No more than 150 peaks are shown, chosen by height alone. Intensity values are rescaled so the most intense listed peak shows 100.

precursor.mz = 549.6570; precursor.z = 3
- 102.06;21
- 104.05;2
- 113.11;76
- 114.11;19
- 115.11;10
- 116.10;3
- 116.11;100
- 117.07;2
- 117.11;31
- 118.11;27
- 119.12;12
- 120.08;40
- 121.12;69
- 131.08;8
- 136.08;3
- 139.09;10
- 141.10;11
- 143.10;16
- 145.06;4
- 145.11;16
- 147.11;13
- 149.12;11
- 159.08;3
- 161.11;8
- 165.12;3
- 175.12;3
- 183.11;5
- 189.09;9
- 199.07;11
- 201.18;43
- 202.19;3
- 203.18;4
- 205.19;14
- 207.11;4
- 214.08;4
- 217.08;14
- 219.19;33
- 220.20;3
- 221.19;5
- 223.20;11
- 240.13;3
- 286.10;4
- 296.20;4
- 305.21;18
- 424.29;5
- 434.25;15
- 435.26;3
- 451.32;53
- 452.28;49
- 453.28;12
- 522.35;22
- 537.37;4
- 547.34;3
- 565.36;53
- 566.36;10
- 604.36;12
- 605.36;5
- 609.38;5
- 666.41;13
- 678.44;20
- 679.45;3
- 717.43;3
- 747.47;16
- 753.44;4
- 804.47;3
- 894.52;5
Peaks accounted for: 102.06 [imm(E)] | 113.11 [reporter] | 114.11 [reporter] | 115.11 [reporter] | 116.10 [reporter] | 116.11 [reporter] | 117.07 [SG-CO internal] | 117.11 [reporter] | 118.11 [reporter] | 119.12 [reporter] | 121.12 [reporter] | 131.08 [SA-CO internal] | 145.06 [SG internal] | 159.08 [SA internal] | 189.09 [SE-CO internal] | 199.07 [SE-H2O internal] | 217.08 [SE internal] | 305.21 [intact tag] | 424.29 [a1] | 451.32 [y1] | 452.28 [b1] | 453.28 [b1+i] | 522.35 [y2] | 537.37 [a2] | 565.36 [b2] | 566.36 [b2+i] | 609.38 [y3] | 666.41 [y4] | 678.44 [b3] | 679.45 [b3+i] | 747.47 [b4-H2O] | 753.44 [y5] | 894.52 [b5]
Peptide matches:
1. (itraq8)-FLLSESGSAK(itraq8), 0.99
PTMs: an iTRAQ 8-plex tag on the N-terminus and an iTRAQ 8-plex tag on K10 | Elemental formula: C60[13C]14H123N17[15N]2O22 | Theoretical neutral mass: 1645.9500 Da | Bonds covered: 8 of 9 | Protein match: hexokinase (A0A3Q1FQF1) | Protein positions: 442-451 | Precursor neutral mass: 1645.949 Da

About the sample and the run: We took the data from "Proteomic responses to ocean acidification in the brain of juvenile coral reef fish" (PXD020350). The sample was sourced from Acanthochromis polyacanthus. Recorded for this sample: material: whole brain; time: juvenile, 5 weeks old; extract: protein, tryptic peptides, SCX fractionated; mixed channels: control and elevated CO2 (short-term, long-term, inter-generational) for sensitive and tolerant parental phenotypes. enzyme=trypsin. The instrument used was Q Exactive HF.